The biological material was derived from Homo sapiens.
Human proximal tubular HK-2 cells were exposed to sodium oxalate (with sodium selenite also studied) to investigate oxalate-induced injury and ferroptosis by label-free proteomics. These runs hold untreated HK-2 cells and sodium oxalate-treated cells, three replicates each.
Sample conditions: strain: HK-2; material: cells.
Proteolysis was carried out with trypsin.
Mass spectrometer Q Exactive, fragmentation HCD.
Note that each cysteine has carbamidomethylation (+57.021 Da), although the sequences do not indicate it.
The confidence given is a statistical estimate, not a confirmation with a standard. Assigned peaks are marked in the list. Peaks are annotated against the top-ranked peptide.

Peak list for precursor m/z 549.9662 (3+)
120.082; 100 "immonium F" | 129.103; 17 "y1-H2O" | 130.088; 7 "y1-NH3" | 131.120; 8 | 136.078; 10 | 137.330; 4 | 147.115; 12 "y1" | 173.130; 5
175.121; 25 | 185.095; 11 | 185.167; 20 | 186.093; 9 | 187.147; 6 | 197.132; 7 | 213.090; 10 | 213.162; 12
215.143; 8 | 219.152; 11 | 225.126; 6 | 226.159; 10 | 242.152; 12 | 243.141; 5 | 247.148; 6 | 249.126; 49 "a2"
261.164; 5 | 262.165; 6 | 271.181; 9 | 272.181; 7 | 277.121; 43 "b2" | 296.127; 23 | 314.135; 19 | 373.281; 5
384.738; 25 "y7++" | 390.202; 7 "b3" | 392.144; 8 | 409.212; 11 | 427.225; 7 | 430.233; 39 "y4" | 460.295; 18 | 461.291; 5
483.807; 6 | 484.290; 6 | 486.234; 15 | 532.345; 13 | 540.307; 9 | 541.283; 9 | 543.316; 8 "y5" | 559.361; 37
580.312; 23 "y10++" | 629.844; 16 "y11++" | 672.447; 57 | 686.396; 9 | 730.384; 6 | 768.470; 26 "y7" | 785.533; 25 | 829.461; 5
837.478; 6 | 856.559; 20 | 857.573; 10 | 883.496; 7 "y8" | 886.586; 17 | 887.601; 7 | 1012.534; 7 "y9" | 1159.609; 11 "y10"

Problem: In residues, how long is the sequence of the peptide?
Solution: The peptide has 14 residues.

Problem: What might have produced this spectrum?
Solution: FEIVFEDPKIPGEK
Posterior probability: 0.99

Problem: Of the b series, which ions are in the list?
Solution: b2 and b3.

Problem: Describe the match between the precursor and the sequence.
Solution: A theoretical m/z of 549.9591 puts the error at +12.8 ppm.

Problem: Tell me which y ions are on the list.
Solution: y1, y4, y5, y7, y8, y9, y10 and y11.

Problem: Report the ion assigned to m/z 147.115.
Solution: Peak m/z 147.115 -> y1: the last residue (K), charge 1+.